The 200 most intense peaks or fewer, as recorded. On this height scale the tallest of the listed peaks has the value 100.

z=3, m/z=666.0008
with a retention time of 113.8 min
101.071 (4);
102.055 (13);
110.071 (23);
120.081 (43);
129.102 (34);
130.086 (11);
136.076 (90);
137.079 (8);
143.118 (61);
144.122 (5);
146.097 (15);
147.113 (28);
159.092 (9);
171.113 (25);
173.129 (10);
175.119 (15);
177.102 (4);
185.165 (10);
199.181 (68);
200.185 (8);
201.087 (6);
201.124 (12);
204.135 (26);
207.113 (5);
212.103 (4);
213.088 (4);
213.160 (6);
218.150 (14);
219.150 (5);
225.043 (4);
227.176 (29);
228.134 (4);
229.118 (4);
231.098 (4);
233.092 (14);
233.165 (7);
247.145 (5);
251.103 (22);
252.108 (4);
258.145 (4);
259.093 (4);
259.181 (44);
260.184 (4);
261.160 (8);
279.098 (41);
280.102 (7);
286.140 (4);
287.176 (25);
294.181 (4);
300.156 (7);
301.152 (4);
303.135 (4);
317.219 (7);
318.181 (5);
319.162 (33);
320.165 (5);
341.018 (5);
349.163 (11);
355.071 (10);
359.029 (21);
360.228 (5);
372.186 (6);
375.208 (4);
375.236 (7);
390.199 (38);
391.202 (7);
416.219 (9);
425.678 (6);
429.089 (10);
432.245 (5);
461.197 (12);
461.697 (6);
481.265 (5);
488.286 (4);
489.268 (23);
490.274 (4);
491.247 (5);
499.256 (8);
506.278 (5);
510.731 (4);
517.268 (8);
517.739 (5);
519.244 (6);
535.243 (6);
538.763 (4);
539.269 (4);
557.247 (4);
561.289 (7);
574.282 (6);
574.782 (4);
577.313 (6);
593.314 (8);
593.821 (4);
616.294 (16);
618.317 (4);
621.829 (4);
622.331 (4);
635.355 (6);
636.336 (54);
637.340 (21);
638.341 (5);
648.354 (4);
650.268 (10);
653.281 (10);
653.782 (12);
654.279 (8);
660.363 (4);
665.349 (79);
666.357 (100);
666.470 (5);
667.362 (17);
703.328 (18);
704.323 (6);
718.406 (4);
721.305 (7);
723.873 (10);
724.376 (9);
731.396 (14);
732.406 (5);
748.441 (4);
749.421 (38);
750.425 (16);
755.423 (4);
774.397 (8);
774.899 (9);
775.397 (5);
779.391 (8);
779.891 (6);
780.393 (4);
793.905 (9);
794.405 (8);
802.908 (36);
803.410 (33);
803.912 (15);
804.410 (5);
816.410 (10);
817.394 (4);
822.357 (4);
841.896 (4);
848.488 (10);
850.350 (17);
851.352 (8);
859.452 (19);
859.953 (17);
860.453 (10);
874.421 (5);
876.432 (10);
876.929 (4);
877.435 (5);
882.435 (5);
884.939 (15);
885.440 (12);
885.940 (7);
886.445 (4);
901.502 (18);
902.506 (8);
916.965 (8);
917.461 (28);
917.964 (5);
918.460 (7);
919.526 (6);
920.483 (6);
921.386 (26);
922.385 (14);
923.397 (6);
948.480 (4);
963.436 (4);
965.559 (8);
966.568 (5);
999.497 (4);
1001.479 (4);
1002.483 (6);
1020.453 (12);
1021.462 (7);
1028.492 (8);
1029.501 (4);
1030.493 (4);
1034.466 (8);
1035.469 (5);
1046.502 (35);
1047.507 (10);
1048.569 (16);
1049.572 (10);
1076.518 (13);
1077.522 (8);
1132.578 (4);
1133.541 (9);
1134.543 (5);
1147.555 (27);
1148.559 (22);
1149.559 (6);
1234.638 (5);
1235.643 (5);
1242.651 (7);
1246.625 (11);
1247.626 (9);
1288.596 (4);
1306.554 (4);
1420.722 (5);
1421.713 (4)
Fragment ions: 147.113 y(1) +K, 218.150 y(2) +A, 317.219 y(3) +V, 432.245 y(4) +D, 561.289 y(5) +E, 660.363 y(6) +V, 731.396 y(7) +A, 901.502 y(9) +GI, 1048.569 y(10) +F, 593.314 y(11) 2+ +H, 1242.651 y(12) +G, 621.829 y(12) 2+, 723.873 y(14) 2+ +GF, 774.397 y(15) 2+ +T, 802.908 y(16) 2+ +G, 859.452 y(17) 2+ +I, 916.965 y(18) 2+ +D, 279.098 b(2) +YD, 129.102 y(1)-H2O, 130.086 y(1)-NH3, 201.124 y(2)-NH3, 793.905 y(16)-H2O 2+, 251.103 a(2), 286.140 int. DIG, 300.156 int. AVE, 318.181 int. FGI, 102.055 immonium E, 110.071 immonium H, 120.081 immonium F, 136.076 immonium Y, 137.079 immonium Y isotope, 252.108 a(2) isotope, 280.102 b(2) isotope, 593.821 y(11) 2+ isotope, 622.331 y(12) 2+ isotope, 724.376 y(14) 2+ isotope, 732.406 y(7) isotope, 774.899 y(15) 2+ isotope, 775.397 y(15) 2+ 2nd isotope, 794.405 y(16)-H2O 2+ isotope, 803.410 y(16) 2+ isotope, 803.912 y(16) 2+ 2nd isotope, 804.410 y(16) 2+ 3rd isotope, 859.953 y(17) 2+ isotope, 860.453 y(17) 2+ 2nd isotope, 902.506 y(9) isotope, 1049.572 y(10) isotope
Candidate: YDIGTGFGHFGIAVEDVAK
Reliability: confident
Formula: C92H134N22O28; Theoretical neutral mass: 1994.9738 Da; Mass error: +3.4 ppm; Intensity explained: 29%; Bonds covered: 16 of 18; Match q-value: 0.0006

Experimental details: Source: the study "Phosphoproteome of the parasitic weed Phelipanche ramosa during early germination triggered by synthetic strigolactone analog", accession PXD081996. Sample conditions: organism: Phelipanche ramosa; material: seeds. Digestion: trypsin. Instrument used: Orbitrap Exploris 240. Fragmentation used: HCD.